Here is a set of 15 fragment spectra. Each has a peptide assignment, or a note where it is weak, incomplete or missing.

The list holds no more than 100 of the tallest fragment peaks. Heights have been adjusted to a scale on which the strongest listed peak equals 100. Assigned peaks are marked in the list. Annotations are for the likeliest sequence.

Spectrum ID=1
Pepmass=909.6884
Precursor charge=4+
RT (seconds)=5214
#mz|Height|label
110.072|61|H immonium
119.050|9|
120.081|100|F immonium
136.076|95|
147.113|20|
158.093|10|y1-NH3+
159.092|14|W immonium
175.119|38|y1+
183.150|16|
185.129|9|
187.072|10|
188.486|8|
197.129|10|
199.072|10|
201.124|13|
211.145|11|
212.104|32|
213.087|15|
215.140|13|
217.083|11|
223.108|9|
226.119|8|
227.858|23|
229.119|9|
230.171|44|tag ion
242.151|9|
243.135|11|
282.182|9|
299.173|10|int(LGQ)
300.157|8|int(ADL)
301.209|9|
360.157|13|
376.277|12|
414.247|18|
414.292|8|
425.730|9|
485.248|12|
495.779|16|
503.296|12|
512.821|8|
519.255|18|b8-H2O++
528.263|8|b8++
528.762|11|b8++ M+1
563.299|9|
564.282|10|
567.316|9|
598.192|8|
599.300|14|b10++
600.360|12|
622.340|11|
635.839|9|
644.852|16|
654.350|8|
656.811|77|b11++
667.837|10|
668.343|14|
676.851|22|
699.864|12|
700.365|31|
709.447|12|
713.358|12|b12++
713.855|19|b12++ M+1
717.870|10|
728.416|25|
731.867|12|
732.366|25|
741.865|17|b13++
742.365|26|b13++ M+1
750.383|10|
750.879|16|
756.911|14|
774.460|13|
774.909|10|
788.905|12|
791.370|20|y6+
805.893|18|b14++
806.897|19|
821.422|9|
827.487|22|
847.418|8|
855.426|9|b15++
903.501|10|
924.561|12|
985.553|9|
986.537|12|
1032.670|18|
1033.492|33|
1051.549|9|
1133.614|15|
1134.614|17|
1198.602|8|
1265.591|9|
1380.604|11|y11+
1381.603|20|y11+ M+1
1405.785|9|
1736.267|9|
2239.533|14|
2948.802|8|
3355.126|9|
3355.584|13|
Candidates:
1) (+229.16)-WTHAGADSAADLGQVFIAVDPNC(+57.02)FAPNFEER picked at isotope +1, 90%

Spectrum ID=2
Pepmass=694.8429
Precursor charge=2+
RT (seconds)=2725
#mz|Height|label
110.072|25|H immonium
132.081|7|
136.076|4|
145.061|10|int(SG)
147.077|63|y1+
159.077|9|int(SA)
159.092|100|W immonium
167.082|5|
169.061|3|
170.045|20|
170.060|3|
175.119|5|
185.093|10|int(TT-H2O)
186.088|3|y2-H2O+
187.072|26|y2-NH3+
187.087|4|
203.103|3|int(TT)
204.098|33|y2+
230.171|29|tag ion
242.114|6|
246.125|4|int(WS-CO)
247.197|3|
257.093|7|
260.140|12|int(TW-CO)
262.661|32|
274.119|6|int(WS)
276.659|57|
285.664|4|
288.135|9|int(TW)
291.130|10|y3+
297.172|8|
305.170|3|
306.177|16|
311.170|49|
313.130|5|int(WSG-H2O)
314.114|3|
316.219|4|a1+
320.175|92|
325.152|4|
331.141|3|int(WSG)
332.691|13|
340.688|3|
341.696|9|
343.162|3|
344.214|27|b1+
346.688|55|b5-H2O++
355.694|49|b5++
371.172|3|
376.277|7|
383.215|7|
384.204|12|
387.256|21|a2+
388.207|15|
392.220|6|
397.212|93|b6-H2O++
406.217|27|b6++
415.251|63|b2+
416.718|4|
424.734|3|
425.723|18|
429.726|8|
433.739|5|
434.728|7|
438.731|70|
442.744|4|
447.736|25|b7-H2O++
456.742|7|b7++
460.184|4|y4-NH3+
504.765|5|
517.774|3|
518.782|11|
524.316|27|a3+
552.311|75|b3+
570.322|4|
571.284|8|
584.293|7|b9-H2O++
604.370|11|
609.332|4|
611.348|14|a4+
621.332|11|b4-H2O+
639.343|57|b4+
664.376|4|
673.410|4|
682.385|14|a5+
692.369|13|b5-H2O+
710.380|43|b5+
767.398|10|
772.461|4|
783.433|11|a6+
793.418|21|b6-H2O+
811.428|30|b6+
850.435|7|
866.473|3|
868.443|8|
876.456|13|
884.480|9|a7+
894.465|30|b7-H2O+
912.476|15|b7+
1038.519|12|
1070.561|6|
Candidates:
1) (+229.16)-NAHSATTWSGQ, 99%

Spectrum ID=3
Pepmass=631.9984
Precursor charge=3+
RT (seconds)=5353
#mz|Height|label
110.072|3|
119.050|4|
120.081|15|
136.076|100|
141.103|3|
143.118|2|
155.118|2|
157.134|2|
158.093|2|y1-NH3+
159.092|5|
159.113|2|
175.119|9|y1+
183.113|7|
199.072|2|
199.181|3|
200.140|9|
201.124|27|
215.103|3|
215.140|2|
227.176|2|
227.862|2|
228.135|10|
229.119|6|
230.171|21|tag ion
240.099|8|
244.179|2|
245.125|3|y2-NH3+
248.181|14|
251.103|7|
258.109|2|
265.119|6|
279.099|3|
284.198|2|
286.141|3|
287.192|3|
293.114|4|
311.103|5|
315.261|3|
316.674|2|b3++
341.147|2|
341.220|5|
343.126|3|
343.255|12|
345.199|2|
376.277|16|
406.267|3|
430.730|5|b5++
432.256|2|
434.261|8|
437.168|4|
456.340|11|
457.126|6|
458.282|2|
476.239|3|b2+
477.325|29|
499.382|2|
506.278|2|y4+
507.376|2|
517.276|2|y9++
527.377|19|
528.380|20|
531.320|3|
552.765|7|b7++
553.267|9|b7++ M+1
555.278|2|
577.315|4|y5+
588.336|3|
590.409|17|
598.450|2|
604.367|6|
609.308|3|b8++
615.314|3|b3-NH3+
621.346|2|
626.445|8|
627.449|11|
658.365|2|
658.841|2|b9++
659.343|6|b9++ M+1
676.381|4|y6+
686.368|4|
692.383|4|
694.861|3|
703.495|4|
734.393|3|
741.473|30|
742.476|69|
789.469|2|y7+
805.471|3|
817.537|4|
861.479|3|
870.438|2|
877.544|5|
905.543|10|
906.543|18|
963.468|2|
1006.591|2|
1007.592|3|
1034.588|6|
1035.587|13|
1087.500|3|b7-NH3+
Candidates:
1) (+229.16)-MDRLDEDIVALMSR picked at isotope +1, 90%

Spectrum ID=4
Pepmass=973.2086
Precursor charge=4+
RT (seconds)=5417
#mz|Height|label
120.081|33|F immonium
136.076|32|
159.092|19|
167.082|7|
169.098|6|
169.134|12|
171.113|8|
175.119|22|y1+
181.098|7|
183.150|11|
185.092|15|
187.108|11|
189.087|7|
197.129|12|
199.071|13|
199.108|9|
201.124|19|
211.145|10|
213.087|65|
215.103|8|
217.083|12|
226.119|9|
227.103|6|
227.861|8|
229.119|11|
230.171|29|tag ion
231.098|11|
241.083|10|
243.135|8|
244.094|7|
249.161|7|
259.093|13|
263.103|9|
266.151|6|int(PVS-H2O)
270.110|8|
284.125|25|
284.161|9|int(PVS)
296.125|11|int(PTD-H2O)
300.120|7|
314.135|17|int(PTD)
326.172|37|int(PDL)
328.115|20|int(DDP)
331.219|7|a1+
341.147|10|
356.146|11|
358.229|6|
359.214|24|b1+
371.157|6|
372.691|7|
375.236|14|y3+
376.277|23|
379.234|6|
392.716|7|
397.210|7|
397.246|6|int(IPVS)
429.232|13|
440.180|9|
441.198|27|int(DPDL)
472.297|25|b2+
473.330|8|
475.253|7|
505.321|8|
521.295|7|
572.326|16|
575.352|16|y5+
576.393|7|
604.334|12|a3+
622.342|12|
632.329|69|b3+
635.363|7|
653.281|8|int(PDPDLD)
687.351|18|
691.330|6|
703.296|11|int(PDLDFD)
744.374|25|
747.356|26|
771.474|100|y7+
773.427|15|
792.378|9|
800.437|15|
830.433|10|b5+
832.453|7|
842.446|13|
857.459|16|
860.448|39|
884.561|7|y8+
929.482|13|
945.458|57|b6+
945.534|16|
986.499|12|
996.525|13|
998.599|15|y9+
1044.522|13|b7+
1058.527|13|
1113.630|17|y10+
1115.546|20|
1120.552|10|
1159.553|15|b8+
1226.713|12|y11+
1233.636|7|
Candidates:
1) (+229.16)-ELC(+57.02)PTDVDTEEDDPDPDLDFDIDNIPVSIVTR picked at isotope +1, 90%

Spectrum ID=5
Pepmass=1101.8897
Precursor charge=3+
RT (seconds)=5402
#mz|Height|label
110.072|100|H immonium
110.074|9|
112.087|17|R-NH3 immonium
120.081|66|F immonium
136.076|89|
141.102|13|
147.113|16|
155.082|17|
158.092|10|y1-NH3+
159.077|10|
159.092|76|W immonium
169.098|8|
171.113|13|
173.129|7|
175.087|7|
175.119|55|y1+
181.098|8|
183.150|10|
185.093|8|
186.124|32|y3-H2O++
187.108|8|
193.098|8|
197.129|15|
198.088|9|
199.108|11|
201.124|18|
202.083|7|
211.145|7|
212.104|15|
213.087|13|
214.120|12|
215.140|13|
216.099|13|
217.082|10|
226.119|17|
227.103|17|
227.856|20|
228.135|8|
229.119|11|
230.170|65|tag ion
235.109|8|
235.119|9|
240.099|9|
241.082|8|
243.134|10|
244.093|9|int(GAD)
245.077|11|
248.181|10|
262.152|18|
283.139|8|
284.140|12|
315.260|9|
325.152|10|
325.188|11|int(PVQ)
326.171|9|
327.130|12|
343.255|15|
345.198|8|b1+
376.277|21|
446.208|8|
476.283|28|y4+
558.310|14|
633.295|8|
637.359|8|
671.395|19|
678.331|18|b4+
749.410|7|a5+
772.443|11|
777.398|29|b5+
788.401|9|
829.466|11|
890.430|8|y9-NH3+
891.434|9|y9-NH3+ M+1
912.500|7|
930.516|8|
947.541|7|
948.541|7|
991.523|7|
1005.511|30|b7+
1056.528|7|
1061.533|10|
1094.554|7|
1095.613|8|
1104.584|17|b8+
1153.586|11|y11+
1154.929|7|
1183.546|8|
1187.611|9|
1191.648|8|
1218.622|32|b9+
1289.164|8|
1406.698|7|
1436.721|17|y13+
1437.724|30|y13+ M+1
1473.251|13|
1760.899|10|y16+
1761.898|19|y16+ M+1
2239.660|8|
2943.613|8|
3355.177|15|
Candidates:
1) (+229.16)-DEFGVLDVNWHPVQPWVFSTGADSTIR picked at isotope +2, 90%

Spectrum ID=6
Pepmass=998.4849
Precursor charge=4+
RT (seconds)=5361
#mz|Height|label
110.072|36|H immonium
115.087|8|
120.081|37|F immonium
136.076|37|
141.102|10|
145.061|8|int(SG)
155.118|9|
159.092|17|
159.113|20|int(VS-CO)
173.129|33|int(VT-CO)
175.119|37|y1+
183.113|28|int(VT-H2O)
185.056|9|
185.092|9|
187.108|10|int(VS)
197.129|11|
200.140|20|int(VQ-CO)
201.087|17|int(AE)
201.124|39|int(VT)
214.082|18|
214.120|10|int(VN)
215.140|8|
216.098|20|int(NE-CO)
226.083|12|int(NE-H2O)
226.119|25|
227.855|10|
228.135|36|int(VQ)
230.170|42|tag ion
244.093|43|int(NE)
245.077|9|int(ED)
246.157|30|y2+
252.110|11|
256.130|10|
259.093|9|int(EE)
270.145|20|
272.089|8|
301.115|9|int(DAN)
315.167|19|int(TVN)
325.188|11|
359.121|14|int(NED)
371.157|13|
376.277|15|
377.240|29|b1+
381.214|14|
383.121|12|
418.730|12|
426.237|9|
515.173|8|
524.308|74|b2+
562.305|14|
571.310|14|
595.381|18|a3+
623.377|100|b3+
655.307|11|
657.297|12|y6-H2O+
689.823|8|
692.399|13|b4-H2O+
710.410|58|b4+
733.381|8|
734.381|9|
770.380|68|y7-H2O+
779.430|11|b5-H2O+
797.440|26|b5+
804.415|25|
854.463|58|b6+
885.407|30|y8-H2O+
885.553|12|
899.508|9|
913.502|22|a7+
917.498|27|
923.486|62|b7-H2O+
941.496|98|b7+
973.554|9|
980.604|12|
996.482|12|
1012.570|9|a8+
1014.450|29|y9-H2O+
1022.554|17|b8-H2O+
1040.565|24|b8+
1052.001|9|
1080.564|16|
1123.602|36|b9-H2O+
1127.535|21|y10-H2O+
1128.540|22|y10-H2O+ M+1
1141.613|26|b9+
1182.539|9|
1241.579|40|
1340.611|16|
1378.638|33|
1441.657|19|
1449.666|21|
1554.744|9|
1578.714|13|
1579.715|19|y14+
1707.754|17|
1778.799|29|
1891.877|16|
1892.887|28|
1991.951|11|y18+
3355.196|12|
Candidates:
1) (+229.16)-FFVSSGSVTVNEDSSVQVLAEEAHN(-17.03)IEDIDANEAR, 30%

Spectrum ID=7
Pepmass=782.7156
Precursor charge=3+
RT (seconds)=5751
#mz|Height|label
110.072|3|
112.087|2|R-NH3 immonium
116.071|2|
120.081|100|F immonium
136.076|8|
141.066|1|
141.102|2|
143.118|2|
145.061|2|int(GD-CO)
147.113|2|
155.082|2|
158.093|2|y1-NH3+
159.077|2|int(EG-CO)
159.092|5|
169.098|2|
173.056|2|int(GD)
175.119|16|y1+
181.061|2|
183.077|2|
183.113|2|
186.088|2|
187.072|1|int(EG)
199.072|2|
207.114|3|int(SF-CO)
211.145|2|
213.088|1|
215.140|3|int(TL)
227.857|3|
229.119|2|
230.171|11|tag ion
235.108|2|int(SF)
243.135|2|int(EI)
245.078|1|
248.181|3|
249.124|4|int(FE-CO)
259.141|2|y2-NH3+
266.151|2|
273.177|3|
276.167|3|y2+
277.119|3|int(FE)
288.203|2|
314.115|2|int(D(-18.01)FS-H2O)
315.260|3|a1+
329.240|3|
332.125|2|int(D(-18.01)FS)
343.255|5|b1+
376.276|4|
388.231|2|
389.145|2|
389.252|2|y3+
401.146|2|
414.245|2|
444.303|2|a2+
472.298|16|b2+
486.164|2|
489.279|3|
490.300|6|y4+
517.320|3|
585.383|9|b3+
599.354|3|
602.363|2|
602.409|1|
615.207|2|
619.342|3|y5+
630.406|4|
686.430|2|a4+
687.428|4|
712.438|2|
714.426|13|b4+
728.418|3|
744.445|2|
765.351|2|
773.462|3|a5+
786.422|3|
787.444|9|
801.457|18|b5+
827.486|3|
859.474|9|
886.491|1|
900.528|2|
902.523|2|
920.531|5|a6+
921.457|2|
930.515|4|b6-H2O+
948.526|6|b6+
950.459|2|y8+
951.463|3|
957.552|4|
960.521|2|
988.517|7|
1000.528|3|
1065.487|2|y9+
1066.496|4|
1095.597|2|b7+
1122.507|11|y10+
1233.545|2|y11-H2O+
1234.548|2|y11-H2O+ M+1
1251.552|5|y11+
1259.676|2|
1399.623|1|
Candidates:
1) (+229.16)-IEIESFFEGDD(-18.01)FSETLTR, 65%
2) (+229.16)-IEIESFFEGD(-18.01)DFSETLTR, 15%
3) (+229.16)-IEIESFFEGDDFS(-18.01)ETLTR, 10%
Too few site-determining ions to place the modification firmly.

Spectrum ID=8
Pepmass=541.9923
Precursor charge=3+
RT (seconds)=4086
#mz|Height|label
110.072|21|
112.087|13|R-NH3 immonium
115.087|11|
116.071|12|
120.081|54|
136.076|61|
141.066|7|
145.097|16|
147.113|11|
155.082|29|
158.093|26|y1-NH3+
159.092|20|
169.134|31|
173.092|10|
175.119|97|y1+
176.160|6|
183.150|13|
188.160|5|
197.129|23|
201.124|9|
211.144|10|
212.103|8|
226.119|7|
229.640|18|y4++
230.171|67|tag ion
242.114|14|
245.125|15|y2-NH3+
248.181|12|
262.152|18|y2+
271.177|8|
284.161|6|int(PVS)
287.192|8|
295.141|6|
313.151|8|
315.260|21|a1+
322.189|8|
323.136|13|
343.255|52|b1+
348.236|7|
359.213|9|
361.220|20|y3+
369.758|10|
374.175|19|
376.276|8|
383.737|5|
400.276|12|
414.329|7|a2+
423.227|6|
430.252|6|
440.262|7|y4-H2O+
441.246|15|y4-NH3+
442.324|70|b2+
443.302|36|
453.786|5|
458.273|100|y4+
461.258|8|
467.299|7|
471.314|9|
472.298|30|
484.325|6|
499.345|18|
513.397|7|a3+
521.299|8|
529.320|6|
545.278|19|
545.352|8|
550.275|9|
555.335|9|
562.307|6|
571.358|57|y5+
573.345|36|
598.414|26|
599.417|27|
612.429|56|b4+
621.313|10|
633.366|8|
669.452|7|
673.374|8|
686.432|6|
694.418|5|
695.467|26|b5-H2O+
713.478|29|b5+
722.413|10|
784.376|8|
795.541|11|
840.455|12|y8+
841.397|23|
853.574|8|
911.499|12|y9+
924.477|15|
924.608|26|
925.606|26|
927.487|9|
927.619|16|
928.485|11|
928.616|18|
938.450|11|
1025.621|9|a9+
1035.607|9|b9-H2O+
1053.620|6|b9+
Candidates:
1) (+229.16)-LVVATAD(-18.01)ATLPVSR, 75%
2) (+229.16)-LVVATADAT(-18.01)LPVSR, 15%
Too few site-determining ions to place the modification firmly.

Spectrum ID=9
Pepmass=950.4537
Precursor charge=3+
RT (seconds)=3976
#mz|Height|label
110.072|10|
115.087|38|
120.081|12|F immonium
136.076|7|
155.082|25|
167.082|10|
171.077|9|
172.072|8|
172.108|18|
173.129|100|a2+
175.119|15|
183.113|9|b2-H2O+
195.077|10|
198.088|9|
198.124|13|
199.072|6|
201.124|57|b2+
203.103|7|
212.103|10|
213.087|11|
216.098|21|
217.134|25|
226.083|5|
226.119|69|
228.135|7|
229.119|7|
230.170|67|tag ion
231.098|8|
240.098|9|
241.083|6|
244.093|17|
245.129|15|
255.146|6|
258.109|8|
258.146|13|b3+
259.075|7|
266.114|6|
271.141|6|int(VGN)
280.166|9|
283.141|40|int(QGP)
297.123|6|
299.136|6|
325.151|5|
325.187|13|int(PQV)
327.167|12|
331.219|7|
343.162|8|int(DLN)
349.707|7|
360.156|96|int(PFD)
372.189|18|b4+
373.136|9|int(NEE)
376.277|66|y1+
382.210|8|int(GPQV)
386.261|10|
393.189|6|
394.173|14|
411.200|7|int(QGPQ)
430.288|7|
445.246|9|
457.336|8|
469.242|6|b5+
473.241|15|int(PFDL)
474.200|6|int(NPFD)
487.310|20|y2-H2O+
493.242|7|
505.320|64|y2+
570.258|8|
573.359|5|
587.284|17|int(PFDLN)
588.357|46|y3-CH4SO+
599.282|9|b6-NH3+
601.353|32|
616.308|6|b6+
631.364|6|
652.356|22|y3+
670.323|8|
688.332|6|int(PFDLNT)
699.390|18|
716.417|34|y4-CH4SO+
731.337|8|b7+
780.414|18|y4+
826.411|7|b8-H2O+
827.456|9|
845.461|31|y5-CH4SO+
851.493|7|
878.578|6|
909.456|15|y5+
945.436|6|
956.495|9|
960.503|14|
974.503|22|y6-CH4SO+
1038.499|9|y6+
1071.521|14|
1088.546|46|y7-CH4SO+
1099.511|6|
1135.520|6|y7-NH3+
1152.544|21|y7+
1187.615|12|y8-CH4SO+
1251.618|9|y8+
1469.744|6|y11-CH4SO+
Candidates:
1) TVGNPFDLNTEQGPQVNEEQM(+15.99)EK(+229.16), 99%

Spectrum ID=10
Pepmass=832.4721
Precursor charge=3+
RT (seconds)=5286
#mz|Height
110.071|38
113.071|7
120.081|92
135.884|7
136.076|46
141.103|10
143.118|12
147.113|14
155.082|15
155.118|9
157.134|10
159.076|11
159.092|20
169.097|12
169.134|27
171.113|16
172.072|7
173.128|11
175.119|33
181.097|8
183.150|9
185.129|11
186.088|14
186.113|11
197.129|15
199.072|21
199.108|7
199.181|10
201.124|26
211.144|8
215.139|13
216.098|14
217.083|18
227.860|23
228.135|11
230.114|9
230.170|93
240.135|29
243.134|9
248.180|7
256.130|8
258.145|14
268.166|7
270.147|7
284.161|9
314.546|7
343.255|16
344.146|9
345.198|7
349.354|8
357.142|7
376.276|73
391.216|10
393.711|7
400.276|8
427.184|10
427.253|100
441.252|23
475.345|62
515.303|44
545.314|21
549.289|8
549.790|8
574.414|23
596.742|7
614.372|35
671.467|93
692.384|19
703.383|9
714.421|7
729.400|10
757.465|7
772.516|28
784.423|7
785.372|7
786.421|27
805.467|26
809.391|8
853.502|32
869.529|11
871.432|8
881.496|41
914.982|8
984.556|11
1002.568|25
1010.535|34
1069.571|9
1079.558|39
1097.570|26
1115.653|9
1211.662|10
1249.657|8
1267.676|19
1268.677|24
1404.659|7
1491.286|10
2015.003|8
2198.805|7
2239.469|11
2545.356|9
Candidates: unknown

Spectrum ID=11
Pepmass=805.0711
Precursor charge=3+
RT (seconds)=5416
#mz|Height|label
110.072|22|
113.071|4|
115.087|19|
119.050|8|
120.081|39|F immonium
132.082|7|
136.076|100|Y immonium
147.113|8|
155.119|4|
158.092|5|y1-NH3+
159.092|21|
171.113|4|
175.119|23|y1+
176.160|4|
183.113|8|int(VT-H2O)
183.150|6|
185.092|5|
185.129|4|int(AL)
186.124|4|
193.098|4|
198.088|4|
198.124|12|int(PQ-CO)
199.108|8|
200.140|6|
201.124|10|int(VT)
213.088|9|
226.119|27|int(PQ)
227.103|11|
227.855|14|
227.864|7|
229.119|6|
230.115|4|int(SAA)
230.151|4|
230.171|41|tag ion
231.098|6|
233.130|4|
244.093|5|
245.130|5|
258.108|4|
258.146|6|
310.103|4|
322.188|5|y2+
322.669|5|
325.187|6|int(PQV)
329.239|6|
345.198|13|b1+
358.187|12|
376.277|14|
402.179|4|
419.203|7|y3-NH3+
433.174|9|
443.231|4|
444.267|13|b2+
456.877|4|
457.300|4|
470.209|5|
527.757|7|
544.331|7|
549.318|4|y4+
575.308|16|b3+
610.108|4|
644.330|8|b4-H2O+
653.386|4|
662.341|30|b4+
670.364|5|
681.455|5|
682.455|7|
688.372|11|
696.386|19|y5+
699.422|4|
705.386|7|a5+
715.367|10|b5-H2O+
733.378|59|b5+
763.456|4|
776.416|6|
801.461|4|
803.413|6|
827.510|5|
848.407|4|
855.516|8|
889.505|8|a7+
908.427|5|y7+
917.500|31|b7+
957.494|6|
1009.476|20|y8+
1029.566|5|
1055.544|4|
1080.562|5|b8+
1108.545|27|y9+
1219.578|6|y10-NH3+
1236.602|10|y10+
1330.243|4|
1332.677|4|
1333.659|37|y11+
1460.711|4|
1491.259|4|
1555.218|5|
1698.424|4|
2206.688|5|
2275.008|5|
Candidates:
1) (+229.16)-DVMSAALYPQVTN(-17.03)DFLNFR, 70%

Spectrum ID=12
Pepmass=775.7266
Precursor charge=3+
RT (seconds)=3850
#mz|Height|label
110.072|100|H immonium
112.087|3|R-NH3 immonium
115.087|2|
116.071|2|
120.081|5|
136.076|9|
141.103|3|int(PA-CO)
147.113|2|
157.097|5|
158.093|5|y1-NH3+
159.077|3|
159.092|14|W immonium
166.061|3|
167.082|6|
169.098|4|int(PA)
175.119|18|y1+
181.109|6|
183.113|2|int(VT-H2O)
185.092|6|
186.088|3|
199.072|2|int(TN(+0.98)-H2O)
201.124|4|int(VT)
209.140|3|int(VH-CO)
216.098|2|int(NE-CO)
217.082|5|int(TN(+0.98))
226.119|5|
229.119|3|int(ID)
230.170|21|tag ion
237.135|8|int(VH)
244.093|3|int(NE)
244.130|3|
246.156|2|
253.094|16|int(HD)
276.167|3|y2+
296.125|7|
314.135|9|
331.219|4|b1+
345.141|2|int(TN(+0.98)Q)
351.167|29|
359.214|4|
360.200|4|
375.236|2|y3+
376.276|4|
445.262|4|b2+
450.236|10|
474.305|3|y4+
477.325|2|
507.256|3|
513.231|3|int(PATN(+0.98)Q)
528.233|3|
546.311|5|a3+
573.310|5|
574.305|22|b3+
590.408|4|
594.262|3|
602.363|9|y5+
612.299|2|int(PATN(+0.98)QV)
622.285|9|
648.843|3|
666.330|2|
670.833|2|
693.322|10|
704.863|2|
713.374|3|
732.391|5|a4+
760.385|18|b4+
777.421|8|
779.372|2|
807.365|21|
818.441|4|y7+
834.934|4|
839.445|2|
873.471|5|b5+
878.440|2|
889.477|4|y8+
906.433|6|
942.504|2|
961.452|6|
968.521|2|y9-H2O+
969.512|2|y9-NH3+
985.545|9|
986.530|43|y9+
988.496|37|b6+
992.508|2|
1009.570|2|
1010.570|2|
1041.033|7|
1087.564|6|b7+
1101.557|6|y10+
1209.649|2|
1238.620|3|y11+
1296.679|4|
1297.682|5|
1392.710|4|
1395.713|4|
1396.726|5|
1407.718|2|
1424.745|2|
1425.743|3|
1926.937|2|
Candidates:
1) (+229.16)-TNEWIDVHDPATN(+0.98)QVVTR, 95%

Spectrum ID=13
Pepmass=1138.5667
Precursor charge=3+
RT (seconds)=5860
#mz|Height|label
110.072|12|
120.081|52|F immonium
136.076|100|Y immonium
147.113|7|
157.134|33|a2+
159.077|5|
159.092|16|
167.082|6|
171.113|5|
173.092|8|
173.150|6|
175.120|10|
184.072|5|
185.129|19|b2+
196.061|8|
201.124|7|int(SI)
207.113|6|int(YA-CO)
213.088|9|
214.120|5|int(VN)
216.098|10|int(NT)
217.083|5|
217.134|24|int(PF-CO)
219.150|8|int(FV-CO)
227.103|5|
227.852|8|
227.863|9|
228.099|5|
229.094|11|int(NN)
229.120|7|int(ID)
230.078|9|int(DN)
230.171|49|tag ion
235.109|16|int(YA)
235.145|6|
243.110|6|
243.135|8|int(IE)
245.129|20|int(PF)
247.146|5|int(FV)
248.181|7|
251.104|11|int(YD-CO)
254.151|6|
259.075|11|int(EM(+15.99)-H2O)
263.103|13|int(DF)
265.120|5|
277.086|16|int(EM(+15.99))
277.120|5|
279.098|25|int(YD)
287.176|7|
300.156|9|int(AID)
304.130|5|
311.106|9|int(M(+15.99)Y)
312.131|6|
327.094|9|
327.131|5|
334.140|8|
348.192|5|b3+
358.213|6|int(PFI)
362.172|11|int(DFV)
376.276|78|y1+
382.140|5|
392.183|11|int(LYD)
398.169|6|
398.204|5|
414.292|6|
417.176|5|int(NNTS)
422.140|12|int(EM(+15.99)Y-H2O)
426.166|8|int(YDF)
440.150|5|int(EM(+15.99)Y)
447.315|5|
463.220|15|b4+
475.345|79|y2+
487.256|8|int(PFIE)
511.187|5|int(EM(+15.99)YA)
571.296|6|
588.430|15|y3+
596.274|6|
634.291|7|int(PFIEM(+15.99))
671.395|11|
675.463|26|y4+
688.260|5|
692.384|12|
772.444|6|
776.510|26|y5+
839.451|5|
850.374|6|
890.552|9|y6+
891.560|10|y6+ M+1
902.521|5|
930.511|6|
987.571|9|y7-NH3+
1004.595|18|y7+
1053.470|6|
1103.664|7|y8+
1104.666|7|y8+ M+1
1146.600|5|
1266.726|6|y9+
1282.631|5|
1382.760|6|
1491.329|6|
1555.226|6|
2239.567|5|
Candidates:
1) ALYDFVDNNPFIEM(+15.99)YAIDYVNNTSIVK(+229.16), 80%
2) ALYDFVDNNP(+15.99)FIEMYAIDYVNNTSIVK(+229.16), 10%
Too few site-determining ions to place the modification firmly.

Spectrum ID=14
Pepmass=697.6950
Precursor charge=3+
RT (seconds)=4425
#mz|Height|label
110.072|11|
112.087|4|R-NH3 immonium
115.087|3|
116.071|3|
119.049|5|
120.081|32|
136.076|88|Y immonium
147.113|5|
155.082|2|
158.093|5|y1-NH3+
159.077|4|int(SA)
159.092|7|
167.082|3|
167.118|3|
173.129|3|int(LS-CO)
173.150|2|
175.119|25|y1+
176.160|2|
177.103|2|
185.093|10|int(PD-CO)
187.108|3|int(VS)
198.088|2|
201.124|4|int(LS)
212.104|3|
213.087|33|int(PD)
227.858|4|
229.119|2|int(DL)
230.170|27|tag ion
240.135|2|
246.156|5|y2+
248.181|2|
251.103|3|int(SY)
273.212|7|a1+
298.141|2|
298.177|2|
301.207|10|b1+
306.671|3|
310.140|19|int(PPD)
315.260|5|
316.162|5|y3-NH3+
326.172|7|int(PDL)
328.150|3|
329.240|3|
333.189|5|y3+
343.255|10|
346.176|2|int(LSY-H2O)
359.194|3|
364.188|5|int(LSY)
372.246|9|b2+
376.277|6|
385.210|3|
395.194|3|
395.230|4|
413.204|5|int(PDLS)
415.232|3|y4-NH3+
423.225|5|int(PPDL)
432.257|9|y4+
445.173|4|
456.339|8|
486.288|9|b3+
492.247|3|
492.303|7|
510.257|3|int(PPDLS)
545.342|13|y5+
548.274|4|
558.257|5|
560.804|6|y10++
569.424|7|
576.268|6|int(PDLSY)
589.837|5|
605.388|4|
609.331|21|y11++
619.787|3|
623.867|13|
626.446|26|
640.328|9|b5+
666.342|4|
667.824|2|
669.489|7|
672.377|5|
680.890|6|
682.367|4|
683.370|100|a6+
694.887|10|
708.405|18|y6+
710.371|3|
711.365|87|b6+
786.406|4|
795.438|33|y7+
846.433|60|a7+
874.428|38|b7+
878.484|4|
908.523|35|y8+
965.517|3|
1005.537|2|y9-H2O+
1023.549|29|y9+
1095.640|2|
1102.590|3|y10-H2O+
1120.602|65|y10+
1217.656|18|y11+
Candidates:
1) (+229.16)-AANN(-17.03)GAYPPDLSYIVSAR, 70%

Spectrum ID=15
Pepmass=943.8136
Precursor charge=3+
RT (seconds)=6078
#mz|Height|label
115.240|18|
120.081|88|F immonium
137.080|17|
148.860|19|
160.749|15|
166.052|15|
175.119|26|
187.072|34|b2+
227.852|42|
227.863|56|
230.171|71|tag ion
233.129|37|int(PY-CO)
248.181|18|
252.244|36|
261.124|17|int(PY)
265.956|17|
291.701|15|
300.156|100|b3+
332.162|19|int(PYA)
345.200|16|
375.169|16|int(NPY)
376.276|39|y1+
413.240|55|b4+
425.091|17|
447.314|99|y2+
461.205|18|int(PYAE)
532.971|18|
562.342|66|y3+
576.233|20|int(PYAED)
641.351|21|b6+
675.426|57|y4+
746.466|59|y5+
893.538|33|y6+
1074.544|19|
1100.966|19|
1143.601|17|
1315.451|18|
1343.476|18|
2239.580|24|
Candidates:
1) DALLVEINPYAEDAMSGFFALDAK(+229.16), 90%

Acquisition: The specimen is from Drosophila melanogaster. Sample conditions: extract: iPOND streptavidin pull-down of EdU-labelled nascent chromatin; multiplexed conditions: EdU pulse and thymidine chase replicates. Proteolysis was carried out with trypsin. Fragmentation was done with HCD.